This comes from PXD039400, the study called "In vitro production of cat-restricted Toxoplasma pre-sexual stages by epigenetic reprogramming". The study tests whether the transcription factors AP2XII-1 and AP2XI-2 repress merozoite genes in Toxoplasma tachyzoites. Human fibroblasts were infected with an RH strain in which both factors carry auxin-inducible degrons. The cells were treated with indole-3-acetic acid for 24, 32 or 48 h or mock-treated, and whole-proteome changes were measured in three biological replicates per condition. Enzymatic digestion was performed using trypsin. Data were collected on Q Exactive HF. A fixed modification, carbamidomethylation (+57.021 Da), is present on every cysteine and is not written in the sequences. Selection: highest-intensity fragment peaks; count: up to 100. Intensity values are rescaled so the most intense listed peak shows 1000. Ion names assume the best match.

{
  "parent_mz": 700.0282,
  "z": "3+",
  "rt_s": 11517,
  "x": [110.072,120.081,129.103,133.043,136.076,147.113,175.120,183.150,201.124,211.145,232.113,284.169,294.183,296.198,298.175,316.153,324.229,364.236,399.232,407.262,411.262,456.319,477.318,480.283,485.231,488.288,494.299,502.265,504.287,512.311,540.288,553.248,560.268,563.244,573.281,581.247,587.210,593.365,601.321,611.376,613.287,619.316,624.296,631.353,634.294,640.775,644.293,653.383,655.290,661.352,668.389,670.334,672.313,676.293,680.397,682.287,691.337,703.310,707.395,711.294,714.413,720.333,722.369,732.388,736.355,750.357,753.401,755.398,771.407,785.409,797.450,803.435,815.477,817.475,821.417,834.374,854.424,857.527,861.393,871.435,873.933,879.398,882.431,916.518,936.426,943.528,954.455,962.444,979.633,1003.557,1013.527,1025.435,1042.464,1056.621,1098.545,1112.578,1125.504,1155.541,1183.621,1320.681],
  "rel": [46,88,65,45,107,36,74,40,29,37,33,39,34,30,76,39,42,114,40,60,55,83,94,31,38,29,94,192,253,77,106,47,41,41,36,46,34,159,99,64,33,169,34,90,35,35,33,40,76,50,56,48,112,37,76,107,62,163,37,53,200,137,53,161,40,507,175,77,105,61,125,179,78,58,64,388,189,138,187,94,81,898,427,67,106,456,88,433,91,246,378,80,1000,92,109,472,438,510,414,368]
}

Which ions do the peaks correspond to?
{"y8+": 1042.46, "y7+": 879.40, "y9+": 1155.54, "y6+": 750.36, "b8+": 943.53, "b4+": 504.29, "b6+": 714.41, "y7-H2O+": 861.39, "y5+": 619.32, "b7-H2O+": 797.45, "imm(Y)": 136.08, "y14++": 871.44, "b9+": 1056.62, "imm(F)": 120.08, "y8-NH3+": 1025.44, "b7+": 815.48, "y1+": 175.12, "b7-H2O++": 399.23}

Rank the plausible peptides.
KLDFPLTQLYEMDNSKR 0.99

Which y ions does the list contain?
y1, y5, y6, y7, y8, y9 and y14.

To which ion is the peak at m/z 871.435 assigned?
m/z 871.435 is assigned as y14++, that is, the last 14 residues (FPLTQLYEMDNSKR), charge 2+.